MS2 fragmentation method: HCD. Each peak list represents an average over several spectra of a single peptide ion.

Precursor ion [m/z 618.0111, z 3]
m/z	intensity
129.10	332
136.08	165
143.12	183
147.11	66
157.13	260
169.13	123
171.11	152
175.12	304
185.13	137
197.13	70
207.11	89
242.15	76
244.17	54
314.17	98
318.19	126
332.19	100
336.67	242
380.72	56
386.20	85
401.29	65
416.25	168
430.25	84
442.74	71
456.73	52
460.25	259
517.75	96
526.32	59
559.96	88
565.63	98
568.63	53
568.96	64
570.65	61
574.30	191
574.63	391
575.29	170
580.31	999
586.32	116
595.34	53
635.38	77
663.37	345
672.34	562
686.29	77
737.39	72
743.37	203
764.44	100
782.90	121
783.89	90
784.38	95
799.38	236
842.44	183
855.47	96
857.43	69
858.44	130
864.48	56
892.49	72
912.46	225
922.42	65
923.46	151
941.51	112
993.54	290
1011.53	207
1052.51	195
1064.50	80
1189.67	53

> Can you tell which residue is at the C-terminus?
Arginine (R)

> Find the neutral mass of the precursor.
It is 1851.011 Da, since (m/z − 1.00728) × 3 gives that value.

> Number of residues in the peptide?
Residues: 15.

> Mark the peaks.
y1: 175.12
y3: 401.29
y6: 764.44
y7: 892.49
y8: 993.54
y10: 1189.67
y10²⁺: 595.34
b4: 526.32
b5: 663.37
b5²⁺: 332.19
b6²⁺: 380.72
b7²⁺: 430.25
a5: 635.38

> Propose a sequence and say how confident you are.
IRQQHPVTQFTDLLR
Estimated confidence: 99%